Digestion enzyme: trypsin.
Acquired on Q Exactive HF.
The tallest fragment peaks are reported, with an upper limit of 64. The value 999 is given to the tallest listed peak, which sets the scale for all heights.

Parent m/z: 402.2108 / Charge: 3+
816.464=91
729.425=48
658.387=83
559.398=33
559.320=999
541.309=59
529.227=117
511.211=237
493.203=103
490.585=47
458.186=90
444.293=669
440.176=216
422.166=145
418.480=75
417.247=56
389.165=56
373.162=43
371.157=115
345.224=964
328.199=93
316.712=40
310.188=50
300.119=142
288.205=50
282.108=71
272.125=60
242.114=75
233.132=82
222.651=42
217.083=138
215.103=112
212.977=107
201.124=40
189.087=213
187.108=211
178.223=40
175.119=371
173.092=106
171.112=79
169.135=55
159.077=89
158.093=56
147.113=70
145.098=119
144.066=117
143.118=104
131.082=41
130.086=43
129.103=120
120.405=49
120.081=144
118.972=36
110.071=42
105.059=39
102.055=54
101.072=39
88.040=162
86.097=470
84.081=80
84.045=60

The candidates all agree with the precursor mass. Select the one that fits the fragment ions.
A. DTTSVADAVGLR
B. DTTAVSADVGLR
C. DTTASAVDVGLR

Answer C: DTTASAVDVGLR.

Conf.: near certain
Annotation:
86.097,L/I immonium
88.040,a1+
131.082,int AS-CO
143.118,int AV-CO
145.098,int TA-CO
158.093,y1-NH3+
159.077,int AS
171.112,int AV
173.092,int TA
175.119,y1+
187.108,int VD-CO
189.087,a2+
215.103,int VD
217.083,b2+
222.651,y4++
272.125,int DVG
288.205,y2+
300.119,b3-H2O+
328.199,y3-NH3+
345.224,y3+
371.157,b4-H2O+
389.165,b4+
444.293,y4+
458.186,b5-H2O+
529.227,b6-H2O+
541.309,y5-H2O+
559.320,y5+
658.387,y6+
729.425,y7+
816.464,y8+